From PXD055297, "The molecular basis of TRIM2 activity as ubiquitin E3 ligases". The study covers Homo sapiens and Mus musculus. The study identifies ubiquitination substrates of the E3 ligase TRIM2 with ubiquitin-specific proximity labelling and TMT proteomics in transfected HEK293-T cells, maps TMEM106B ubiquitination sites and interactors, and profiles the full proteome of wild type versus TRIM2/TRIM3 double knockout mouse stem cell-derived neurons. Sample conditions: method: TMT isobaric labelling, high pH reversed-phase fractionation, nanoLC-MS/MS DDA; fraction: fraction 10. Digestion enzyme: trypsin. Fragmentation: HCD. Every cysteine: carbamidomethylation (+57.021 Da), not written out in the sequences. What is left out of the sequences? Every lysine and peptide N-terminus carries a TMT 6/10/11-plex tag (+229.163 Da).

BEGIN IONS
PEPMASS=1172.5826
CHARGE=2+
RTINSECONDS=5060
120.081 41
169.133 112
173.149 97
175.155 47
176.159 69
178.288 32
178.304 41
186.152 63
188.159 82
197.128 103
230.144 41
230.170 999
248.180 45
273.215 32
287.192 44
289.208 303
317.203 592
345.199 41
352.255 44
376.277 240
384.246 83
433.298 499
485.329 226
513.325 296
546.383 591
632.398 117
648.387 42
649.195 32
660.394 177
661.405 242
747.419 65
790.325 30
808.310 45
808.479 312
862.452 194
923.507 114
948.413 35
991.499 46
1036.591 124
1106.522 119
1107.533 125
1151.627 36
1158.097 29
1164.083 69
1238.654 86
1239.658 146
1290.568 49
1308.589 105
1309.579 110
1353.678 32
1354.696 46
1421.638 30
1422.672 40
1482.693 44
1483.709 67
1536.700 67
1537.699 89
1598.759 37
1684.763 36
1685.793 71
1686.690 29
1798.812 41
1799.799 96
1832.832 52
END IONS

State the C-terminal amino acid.
Residue: lysine (K).

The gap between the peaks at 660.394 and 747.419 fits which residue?
The gap is 87.025, which matches serine (S), residue mass 87.032.

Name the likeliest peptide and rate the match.
SPVFSDEDSDLDFDIGK 99%

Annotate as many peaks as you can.
| m/z | ion |
|---|---|
| 120.08 | imm F |
| 169.13 | PV-CO internal |
| 197.13 | PV internal |
| 230.17 | intact tag |
| 289.21 | a1 |
| 317.20 | b1 |
| 376.28 | y1 |
| 433.30 | y2 |
| 485.33 | a3 |
| 513.33 | b3 |
| 546.38 | y3 |
| 632.40 | a4 |
| 660.39 | b4 |
| 661.41 | y4 |
| 747.42 | b5 |
| 808.48 | y5 |
| 862.45 | b6 |
| 923.51 | y6 |
| 991.50 | b7 |
| 1036.59 | y7 |
| 1106.52 | b8 |
| 1107.53 | b8 M+1 |
| 1151.63 | y8 |
| 1164.08 | parent-NH3++ |
| 1238.65 | y9 |
| 1290.57 | b10-H2O |
| 1308.59 | b10 |
| 1353.68 | y10 |
| 1536.70 | b12 |
| 1537.70 | b12 M+1 |
| 1684.76 | y13 |
| 1798.81 | b14 |

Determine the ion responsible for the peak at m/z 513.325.
At m/z 513.325: b3, corresponding to the first 3 residues (SPV), charge 1+.